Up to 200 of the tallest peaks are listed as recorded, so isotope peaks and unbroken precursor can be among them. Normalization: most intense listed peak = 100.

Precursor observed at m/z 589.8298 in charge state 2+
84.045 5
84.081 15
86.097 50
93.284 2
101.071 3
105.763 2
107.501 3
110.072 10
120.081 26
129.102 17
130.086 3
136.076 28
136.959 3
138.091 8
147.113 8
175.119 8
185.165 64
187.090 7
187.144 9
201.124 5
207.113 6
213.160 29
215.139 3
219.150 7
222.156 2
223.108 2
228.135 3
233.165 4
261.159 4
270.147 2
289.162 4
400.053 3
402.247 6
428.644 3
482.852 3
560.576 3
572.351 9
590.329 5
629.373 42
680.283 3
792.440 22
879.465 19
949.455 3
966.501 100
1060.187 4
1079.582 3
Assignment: VLSSYGGLINR (prob. 99%)
Modifications: none
Monoisotopic mass: 1177.6455 Da
Intensity explained: 69%
Backbone bonds with an ion: 9 of 10
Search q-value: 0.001
Protein: Iron complex outermembrane recepter protein (SAMN05444388_11291, A0A1M5TY00)
Location: 232-242
Observed mass: 1177.645 Da
Cleavage: one end was not made by the enzyme
What each peak is: 86.097 immonium L/I, 136.076 immonium Y, 175.119 y1, 185.165 a2, 201.124 internal LS, 213.160 b2, 228.135 internal IN, 289.162 y2, 402.247 y3, 572.351 y5, 629.373 y6, 792.440 y7, 879.465 y8, 966.501 y9, 1079.582 y10

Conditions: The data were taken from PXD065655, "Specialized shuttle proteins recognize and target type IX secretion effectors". Source species: Flavobacterium johnsoniae. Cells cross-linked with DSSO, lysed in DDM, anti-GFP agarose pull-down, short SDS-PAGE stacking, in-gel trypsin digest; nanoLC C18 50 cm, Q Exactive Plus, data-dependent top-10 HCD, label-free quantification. Experimental condition: strain: CJ1827 (streptomycin-resistant derivative of ATCC 17061); material: cell lysate; medium: Casitone Yeast Extract (CYE); extract: anti-GFP co-immunoprecipitation after DSSO cross-linking. The protease used was trypsin. Spectrometer: Q Exactive Plus. Multiply charged fragments may be listed at their singly charged m/z, since the data were charge-deconvoluted.